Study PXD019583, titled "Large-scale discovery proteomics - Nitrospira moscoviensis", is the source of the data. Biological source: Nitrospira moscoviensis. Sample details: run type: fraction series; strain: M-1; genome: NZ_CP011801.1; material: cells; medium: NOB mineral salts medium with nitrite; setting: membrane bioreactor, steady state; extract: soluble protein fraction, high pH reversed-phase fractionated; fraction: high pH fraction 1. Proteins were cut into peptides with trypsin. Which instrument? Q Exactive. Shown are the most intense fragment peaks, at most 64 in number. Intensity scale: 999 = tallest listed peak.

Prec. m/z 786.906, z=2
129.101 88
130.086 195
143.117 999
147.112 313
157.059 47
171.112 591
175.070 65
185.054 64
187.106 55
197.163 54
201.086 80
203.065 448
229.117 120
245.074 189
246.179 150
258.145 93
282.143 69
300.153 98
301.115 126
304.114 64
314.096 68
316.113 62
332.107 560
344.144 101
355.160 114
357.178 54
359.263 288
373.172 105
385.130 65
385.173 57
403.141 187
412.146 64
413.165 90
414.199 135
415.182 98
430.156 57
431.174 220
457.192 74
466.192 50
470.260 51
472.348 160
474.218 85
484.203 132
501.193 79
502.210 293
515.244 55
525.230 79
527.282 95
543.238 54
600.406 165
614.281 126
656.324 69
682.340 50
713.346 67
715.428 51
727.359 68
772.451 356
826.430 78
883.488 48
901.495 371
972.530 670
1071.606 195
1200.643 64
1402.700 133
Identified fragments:
m/z 143.12: a2
m/z 972.53: y9
m/z 171.11: b2
m/z 332.11: int SDE
m/z 203.07: int SD
m/z 901.50: y8
m/z 772.45: y7
m/z 147.11: y1
m/z 502.21: b5
m/z 359.26: y3
m/z 431.17: int VSDE
m/z 130.09: y1-NH3
m/z 1071.61: y10
m/z 245.07: int DE
m/z 600.41: y5
m/z 472.35: y4
m/z 246.18: y2
m/z 414.20: int GDQI
m/z 1402.70: y13
m/z 484.20: b5-H2O
m/z 301.12: int GDQ
m/z 229.12: int EV
m/z 355.16: b4-H2O
m/z 373.17: b4
m/z 344.14: int DEV
m/z 300.15: int EVA
m/z 415.18: int DEVA
m/z 258.15: b3
m/z 129.10: y1-H2O
m/z 474.22: a5
m/z 201.09: int AE
m/z 282.14: int EVA-H2O
m/z 314.10: int SDE-H2O
m/z 175.07: int SD-CO
m/z 1200.64: y11
m/z 185.05: int SD-H2O
m/z 430.16: int EGDQ
m/z 187.11: int VS
m/z 357.18: int DQI
m/z 715.43: y6
m/z 470.26: int DQIL
m/z 883.49: y8-H2O
Likeliest peptide: AVSDEVAEGDQILVK (confidence 0.99)
Elemental formula: C67H113N17O26
Calculated monoisotopic mass: 1571.8043 Da
Matched intensity: 84%
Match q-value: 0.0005
Species: Nitrospira moscoviensis
Precursor neutral mass: 1571.797 Da